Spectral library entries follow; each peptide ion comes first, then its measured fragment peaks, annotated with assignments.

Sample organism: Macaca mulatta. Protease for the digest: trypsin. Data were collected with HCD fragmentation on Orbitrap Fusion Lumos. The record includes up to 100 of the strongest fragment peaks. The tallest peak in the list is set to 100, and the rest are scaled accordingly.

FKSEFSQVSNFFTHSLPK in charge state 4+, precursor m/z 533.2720
	(157.060 8)
	(176.136 7)
	(178.198 18)
	(178.217 100)
	(178.611 6)
	(183.112 8)
	(188.208 8)
	(198.087 8) [int. SQ-H2O]
	(200.140 9)
	(202.082 37) [int. SN]
	(216.098 22) [int. SQ]
	(217.081 8) [int. SE]
	(221.083 7)
	(225.045 7)
	(226.155 24) [y2-H2O]
	(234.124 15)
	(244.166 97) [y2]
	(266.016 41)
	(267.147 8)
	(276.171 20) [b2]
	(291.174 10) [y5 2+]
	(306.163 30)
	(341.109 8)
	(349.151 14) [int. SNF]
	(357.251 17) [y3]
	(363.679 11) [b6 2+]
	(364.150 13) [int. SEF]
	(372.696 9)
	(373.177 10)
	(415.732 8)
	(420.224 11)
	(427.705 11) [b7 2+]
	(439.229 11) [int. THSL]
	(444.282 21) [y4]
	(474.230 14) [b4-H2O]
	(488.770 22) [y8 2+]
	(492.247 30) [b4]
	(520.242 11)
	(521.253 12)
	(525.001 9)
	(545.791 22) [y9 2+]
	(559.253 10)
	(568.291 14)
	(580.291 10) [y10-H2O 2+]
	(580.796 21) [y10-NH3 2+]
	(581.342 22) [y5]
	(586.294 15)
	(589.305 79) [y10 2+]
	(621.294 10)
	(638.839 51) [y11 2+]
	(639.334 60)
	(640.319 10)
	(682.391 52) [y6]
	(693.872 10) [y12-H2O 2+]
	(694.355 28) [y12-NH3 2+]
	(694.849 20)
	(707.337 13)
	(708.332 19) [b6-H2O]
	(726.352 25) [b6]
	(737.379 11) [y13-H2O 2+]
	(743.374 10)
	(829.454 61) [y7]
	(836.388 13) [b7-H2O]
	(854.404 50) [b7]
	(916.429 14)
	(934.454 11)
	(976.529 26) [y8]
	(1026.737 10)
	(1091.547 10)
	(1177.595 13) [y10]
Confidence: secure

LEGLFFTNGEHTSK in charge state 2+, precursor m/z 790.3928
	(136.076 31)
	(137.334 5)
	(138.055 6)
	(141.721 5)
	(143.118 8)
	(147.113 17) [y1]
	(151.797 6)
	(158.974 6)
	(159.092 8)
	(171.076 6)
	(175.119 17)
	(178.198 24)
	(178.217 100)
	(183.150 8)
	(203.105 12)
	(209.103 7)
	(215.139 30) [a2]
	(226.121 7)
	(231.097 9)
	(236.735 6)
	(243.135 36) [b2]
	(244.165 7)
	(261.157 14)
	(267.149 7)
	(283.142 7)
	(300.156 85) [b3]
	(318.183 9) [int. GLF]
	(385.246 38) [a4]
	(401.219 11)
	(413.243 10) [b4]
	(429.213 7)
	(447.229 9) [int. EGLF]
	(472.255 21) [y4]
	(539.236 7)
	(584.286 11) [y10 2+]
	(641.327 8)
	(658.322 11) [y6]
	(669.335 9) [y12 2+]
	(669.825 12)
	(729.348 12)
	(772.362 22) [y7]
	(828.423 28)
	(829.414 15)
	(838.367 8)
	(855.410 8) [y8-H2O]
	(873.408 53) [y8]
	(979.461 10)
	(991.475 13)
	(1002.472 10) [y9-H2O]
	(1003.464 10) [y9-NH3]
	(1020.478 78) [y9]
	(1069.543 14)
	(1135.028 8)
	(1149.527 12) [y10-H2O]
	(1167.547 78) [y10]
	(1337.648 23) [y12]
Confidence: secure